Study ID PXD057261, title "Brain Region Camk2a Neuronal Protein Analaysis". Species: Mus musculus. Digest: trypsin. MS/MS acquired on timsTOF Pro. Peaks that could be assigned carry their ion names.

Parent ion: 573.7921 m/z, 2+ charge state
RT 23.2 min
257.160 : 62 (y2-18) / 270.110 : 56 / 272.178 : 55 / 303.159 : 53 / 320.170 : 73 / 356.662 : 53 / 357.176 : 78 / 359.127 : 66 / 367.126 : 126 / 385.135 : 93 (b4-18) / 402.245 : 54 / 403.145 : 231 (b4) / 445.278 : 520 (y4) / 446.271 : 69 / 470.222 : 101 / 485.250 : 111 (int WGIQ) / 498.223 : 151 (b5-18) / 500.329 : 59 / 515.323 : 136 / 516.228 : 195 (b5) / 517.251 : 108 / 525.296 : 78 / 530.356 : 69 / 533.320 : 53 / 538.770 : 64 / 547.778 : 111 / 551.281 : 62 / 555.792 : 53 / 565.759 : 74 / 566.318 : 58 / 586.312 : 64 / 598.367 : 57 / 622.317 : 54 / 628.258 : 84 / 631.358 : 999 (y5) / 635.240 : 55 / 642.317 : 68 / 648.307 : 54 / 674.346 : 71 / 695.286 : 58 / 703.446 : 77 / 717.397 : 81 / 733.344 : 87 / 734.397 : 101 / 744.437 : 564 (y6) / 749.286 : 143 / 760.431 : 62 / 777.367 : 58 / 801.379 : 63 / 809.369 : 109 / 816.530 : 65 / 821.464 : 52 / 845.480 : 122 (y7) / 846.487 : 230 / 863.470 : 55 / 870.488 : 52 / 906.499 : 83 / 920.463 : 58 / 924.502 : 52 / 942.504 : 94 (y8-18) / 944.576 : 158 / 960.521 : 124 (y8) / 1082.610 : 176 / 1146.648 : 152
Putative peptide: [Formyl]-SADTLWGIQK
Conf.: favoured, 80%
Not ruled out: S[Formyl]ADTLWGIQK (outside chance, 5%)
The fragments leave the site open.
Source protein: L-lactate dehydrogenase A chain (Ldha, P06151)